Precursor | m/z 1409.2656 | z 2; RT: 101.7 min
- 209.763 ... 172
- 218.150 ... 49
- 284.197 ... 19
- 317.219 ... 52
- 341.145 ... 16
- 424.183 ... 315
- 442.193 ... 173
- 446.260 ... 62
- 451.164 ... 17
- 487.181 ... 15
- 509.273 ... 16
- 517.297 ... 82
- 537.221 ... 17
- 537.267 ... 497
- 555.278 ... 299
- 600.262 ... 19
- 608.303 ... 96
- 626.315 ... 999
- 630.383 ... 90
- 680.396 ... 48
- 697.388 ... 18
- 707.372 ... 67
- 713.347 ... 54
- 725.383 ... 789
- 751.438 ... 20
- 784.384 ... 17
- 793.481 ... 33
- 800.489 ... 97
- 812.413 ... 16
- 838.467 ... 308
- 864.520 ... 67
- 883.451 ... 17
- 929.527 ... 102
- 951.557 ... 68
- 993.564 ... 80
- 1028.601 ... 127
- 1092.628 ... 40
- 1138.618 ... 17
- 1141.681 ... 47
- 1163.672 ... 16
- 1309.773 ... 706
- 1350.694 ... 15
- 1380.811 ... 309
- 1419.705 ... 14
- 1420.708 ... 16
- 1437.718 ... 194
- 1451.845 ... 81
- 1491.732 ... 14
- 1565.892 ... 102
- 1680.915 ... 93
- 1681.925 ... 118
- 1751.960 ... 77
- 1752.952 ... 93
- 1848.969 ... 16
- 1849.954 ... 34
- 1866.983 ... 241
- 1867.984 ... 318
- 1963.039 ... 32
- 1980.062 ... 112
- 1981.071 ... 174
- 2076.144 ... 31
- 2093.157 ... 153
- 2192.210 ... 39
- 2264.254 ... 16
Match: (pyro)-QGTATLAVLIDADNAAPAIVEGLLAEVAK
Reliability: very strong
Formula: C125H209N31O42
Precursor mass error: -0.2 ppm
Intensity explained: 91%
Backbone bonds with an ion: 22 of 28
Order not shown by the fragments: Q1-A4, P17-A18, G22-L23, A28-K29
Peak identities: [(626.32, "b7"), (725.38, "b8"), (1309.77, "y13"), (537.27, "b6-H2O"), (1867.98, "y19 M+1"), (424.18, "b5-H2O"), (1380.81, "y14"), (838.47, "b9"), (555.28, "b6"), (1866.98, "y19"), (1437.72, "b15"), (1981.07, "y20 M+1"), (442.19, "b5"), (2093.16, "y21"), (1028.60, "y10"), (1681.93, "y17 M+1"), (1980.06, "y20"), (929.53, "y9"), (1565.89, "y16"), (800.49, "y8"), (608.30, "b7-H2O"), (1752.95, "y18 M+1"), (1680.92, "y17"), (630.38, "y6"), (517.30, "y5"), (1451.85, "y15"), (1751.96, "y18"), (951.56, "b10"), (707.37, "b8-H2O"), (446.26, "y4"), (317.22, "y3"), (218.15, "y2"), (1141.68, "y11"), (2192.21, "y22"), (1849.95, "y19-NH3"), (1963.04, "y20-NH3"), (2076.14, "y21-NH3"), (284.20, "internal LAV"), (697.39, "a8"), (1420.71, "b15-NH3"), (1848.97, "y19-H2O"), (341.15, "b4"), (1491.73, "b16-NH3"), (1419.71, "b15-H2O")]

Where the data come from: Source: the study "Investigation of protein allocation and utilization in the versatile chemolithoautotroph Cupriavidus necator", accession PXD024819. The sample analysed here came from Cupriavidus necator H16. Experimental condition: strain: H16 (DSM 428); genome: GCA_000009285.2; material: whole cells; setting: chemostat steady state; medium: minimal medium, ammonium limitation (fructose carbon source); dilution rate: 0.25 per hour. Protease used: trypsin. Spectra from Q Exactive HF, fragmentation method HCD.